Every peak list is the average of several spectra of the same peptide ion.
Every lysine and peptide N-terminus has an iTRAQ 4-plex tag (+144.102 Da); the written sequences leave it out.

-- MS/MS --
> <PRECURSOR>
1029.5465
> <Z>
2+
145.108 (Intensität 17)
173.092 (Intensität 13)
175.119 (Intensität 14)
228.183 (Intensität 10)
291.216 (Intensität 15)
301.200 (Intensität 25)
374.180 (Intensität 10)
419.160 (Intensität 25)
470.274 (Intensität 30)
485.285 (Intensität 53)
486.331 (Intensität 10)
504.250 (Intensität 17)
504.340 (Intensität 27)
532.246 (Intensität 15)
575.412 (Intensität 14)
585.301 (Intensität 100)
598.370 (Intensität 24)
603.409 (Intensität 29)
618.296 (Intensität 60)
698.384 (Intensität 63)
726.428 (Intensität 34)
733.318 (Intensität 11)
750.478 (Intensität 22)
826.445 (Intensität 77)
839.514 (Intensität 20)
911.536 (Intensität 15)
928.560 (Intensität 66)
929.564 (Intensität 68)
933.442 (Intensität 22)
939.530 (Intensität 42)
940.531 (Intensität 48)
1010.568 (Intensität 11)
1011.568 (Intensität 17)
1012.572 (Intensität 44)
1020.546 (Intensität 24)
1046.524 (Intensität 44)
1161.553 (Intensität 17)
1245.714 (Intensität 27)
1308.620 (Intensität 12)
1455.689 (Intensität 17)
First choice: SKVFFDISIDNSNAGR
ID confidence: 99%
PTMs: only the fixed ones; Elemental formula: C85[13C]6H144N24[15N]2O28; Intensity explained: 33%; Residues the ladder does not order: S1-K2, S8-I9, S12-G15
Peak annotations:
  145.108 tag ion
  175.119 y1
  486.331 b2-H2O
  504.250 y5
  504.340 b2
  575.412 a3
  603.409 b3
  618.296 y6
  733.318 y7
  750.478 b4
  933.442 y9
  1012.572 b6
  1020.546 prec-H2O^2
  1046.524 y10
  1161.553 y11
  1308.620 y12
  1455.689 y13

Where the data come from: The specimen is from Plasmodium falciparum. Fragmentation mode: HCD.